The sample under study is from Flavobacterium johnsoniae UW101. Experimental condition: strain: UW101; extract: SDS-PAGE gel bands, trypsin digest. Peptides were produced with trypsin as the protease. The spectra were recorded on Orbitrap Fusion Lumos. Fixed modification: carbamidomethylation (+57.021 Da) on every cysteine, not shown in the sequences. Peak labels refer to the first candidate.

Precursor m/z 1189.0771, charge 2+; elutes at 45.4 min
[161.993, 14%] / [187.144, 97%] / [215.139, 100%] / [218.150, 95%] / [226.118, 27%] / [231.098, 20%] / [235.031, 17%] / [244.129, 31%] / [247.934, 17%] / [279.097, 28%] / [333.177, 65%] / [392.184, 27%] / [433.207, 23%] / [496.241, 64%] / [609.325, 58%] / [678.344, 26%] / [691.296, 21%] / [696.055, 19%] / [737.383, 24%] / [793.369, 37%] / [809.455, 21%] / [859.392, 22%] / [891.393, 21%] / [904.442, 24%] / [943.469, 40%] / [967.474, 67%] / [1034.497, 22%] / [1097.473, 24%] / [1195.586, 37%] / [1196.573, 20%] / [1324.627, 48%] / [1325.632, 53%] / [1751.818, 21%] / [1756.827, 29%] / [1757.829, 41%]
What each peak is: 187.144 is a(2), 215.139 is b(2), 218.150 is y(2), 231.098 is int(TE), 244.129 is int(DK), 279.097 is int(YD), 333.177 is y(3), 392.184 is int(LYD), 433.207 is int(GDFI), 496.241 is y(4), 609.325 is y(5), 678.344 is b(6), 737.383 is y(6), 793.369 is b(7), 967.474 is y(8), 1195.586 is y(10), 1324.627 is y(11), 1325.632 is y(11) iso1, 1751.818 is b(15)-NH3, 1756.827 is y(15), 1757.829 is y(15) iso1
Candidates, best first: {"TLYDKGDFIEEVTEQLYDAK": "99%"}
Formula: C107H161N23O38 | Protein: Methionine--tRNA ligase (metG, A5FLM7) | Precursor neutral mass: 2376.140 Da | Stretches of unproven order: T1-L2, Y3-K5, F8-I9, E11-V12, T13-E14, A19-K20